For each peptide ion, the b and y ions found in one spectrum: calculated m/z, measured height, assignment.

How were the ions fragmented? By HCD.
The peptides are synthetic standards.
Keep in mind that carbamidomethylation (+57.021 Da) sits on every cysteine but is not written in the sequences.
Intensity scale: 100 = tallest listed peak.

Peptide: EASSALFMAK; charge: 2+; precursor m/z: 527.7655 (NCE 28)
147.113/20 <y1>
201.087/22 <b2>
218.150/31 <y2>
288.119/3 <b3>
305.175/2 <y5++>
340.694/1 <y6++>
349.190/40 <y3>
375.151/1 <b4>
384.210/4 <y7++>
427.726/6 <y8++>
446.188/1 <b5>
463.244/4 <y9++>
496.259/88 <y4>
559.272/1 <b6>
609.343/100 <y5>
680.380/84 <y6>
767.412/51 <y7>
854.444/89 <y8>
925.481/9 <y9>

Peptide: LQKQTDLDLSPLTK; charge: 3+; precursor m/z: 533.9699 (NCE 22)
147.113/5 <y1>
229.652/2 <y4++>
242.150/33 <b2>
248.160/6 <y2>
273.168/3 <y5++>
300.179/3 <b5++>
329.710/9 <y6++>
357.693/42 <b6++>
361.245/1 <y3>
370.245/1 <b3>
387.224/6 <y7++>
414.235/33 <b7++>
443.766/14 <y8++>
458.297/37 <y4>
471.748/82 <b8++>
498.303/4 <b4>
501.279/3 <y9++>
528.290/100 <b9++>
545.329/75 <y5>
551.803/1 <y10++>
571.806/10 <b10++>
599.351/4 <b5>
615.832/2 <y11++>
620.333/1 <b11++>
658.413/50 <y6>
676.875/1 <b12++>
679.880/92 <y12++>
714.378/23 <b6>
727.398/3 <b13++>
743.909/31 <y13++>
773.440/63 <y7>
827.462/6 <b7>
886.524/14 <y8>
942.489/12 <b8>
1001.551/3 <y9>
1055.573/1 <b9>
1102.599/1 <y10>
1142.605/1 <b10>
1230.658/1 <y11>

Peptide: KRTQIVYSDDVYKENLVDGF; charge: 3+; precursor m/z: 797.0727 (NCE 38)
166.086/100 <y1>
223.108/42 <y2>
285.203/4 <b2>
314.200/3 <b5++>
338.135/7 <y3>
363.735/4 <b6++>
437.203/3 <y4>
514.310/13 <b4>
603.809/16 <b10++>
627.394/20 <b5>
653.344/7 <b11++>
726.462/31 <b6>
863.444/7 <b14++>
889.525/10 <b7>
920.465/8 <b15++>
921.468/4 <y8>
977.007/3 <b16++>
1091.584/10 <b9>
1206.611/27 <b10>
1305.680/5 <b11>
1468.743/3 <b12>

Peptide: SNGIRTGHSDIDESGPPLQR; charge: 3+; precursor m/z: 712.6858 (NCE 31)
175.119/15 <y1>
202.082/9 <b2>
259.104/4 <b3>
303.178/3 <y2>
305.687/20 <y5++>
412.212/12 <b8++>
455.728/14 <b9++>
513.242/100 <b10++>
513.314/12 <y4>
556.291/13 <y10++>
569.784/26 <b11++>
610.367/41 <y5>
627.297/80 <b12++>
667.389/52 <y6>
691.818/38 <b13++>
735.334/20 <b14++>
754.421/54 <y7>
763.845/16 <b15++>
823.417/15 <b8>
883.463/40 <y8>
967.988/4 <y18++>
981.469/3 <b19++>
998.490/55 <y9>
1025.476/12 <b10>
1111.574/11 <y10>
1226.601/9 <y11>
1313.633/4 <y12>